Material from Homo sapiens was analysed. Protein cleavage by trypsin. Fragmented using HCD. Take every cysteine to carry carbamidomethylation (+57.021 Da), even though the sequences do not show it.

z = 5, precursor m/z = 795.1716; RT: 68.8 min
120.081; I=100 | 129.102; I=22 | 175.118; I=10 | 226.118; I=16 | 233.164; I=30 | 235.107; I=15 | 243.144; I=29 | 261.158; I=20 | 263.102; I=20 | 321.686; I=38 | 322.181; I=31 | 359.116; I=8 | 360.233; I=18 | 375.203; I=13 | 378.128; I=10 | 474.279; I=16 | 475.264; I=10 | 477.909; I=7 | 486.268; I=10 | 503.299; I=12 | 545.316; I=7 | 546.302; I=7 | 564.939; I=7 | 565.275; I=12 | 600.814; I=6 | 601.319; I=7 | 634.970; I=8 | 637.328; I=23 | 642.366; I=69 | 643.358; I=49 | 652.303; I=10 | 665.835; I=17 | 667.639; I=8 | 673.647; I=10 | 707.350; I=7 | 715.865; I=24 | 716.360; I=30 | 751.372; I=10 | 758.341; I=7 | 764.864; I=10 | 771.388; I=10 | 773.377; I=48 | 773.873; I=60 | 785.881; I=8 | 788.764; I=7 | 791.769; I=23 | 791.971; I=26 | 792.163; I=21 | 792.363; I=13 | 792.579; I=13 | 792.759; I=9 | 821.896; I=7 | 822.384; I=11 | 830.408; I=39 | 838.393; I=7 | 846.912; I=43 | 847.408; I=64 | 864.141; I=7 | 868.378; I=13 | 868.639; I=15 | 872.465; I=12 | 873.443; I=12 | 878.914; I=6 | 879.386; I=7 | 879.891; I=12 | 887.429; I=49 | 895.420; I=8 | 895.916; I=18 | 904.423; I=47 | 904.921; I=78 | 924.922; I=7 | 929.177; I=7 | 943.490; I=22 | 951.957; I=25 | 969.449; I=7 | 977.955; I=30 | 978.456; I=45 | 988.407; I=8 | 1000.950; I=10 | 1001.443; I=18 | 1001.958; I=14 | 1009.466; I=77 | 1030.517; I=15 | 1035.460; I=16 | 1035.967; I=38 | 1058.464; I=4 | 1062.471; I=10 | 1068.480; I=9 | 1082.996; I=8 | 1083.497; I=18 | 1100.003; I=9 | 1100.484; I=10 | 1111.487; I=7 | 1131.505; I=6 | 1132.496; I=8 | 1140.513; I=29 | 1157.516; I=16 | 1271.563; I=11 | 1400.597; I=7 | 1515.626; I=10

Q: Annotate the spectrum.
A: 175.118 y1; 360.233 y3; 474.279 y4; 545.316 y5; 642.366 y6; 321.686 y6 2+; 872.465 y8; 943.490 y9; 600.814 y11 2+; 715.865 y13 2+; 773.377 y14 2+; 846.912 y15 2+; 564.939 y15 3+; 904.423 y16 2+; 977.955 y17 2+; 652.303 y17 3+; 1035.460 y18 2+; 1100.003 y19 2+; 261.158 b2; 375.203 b3; 503.299 b4; 1030.517 b9; 637.328 b11 2+; 751.372 b13 2+; 830.408 b15 2+; 887.429 b16 2+; 951.957 b17 2+; 634.970 b17 3+; 1009.466 b18 2+; 1082.996 b19 2+; 1140.513 b20 2+; 1271.563 b22 2+; 707.350 y13-NH3 2+; 764.864 y14-NH3 2+; 838.393 y15-NH3 2+; 895.420 y16-H2O 2+; 895.916 y16-NH3 2+; 969.449 y17-NH3 2+; 486.268 b4-NH3; 243.144 b4-H2O 2+; 785.881 b14-H2O 2+; 821.896 b15-NH3 2+; 878.914 b16-NH3 2+; 1000.950 b18-NH3 2+; 1131.505 b20-H2O 2+; 233.164 a2; 791.769 precursor-NH3 5+; 235.107 internal DF-CO; 263.102 internal DF; 359.116 internal NED; 378.128 internal DFD; 120.081 F immonium; 565.275 y15 3+ iso1; 601.319 y11 2+ iso1; 716.360 y13 2+ iso1; 773.873 y14 2+ iso1; 791.971 precursor-NH3 5+ iso1; 847.408 y15 2+ iso1; 904.921 y16 2+ iso1; 978.456 y17 2+ iso1; 1001.443 b18-NH3 2+ iso1; 1035.967 y18 2+ iso1; 1083.497 b19 2+ iso1

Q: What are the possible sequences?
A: LFNKPSIDDSRPMSANEDFDFDTEEKATEPANGKR
ID confidence: near certain, 99%

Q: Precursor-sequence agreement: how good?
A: With a calculated m/z of 795.1729, the error comes to -1.6 ppm.